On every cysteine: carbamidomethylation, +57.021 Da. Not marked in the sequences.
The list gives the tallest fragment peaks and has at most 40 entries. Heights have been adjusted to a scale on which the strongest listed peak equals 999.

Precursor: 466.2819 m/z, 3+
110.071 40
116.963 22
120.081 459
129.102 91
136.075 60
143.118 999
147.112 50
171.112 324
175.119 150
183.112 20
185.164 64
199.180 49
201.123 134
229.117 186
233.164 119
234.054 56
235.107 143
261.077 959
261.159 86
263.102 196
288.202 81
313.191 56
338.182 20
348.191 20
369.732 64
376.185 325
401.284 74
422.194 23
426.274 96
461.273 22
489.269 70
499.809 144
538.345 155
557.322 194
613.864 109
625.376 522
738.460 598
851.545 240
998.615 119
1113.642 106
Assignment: AVIDFLLSHLIR
Reliability: 99%
Competing matches: nothing close
Modified residues: none | Explained intensity: 79% | Bond coverage: 10 of 11 | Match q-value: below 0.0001 | From protein: Active breakpoint cluster region-related protein (A0A7M7G3P5) | Species: Nasonia vitripennis | Neutral mass: 1395.824 Da | Order not shown by the fragments: A1-V2
Fragment matches: a2 (143.118) | y6 (738.460) | y5 (625.376) | F immonium (120.081) | int IDF (376.185) | b2 (171.112) | y7 (851.545) | int DF (263.102) | y9²⁺ (557.322) | int ID (229.117) | y4 (538.345) | y1 (175.119) | y8²⁺ (499.809) | int DF-CO (235.107) | int LS (201.123) | y8 (998.615) | y10²⁺ (613.864) | y9 (1113.642) | y7²⁺ (426.274) | y4-NH3²⁺ (261.159) | y2 (288.202) | y3 (401.284) | int IDFL (489.269) | y6²⁺ (369.732) | y5²⁺ (313.191) | H immonium (110.071) | int FLLS (461.273) | int LS-H2O (183.112) | int LSH (338.182)

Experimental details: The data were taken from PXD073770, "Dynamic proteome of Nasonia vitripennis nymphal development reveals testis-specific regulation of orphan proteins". This one is from Nasonia vitripennis. Protease used: trypsin. Acquisition instrument: Q Exactive HF.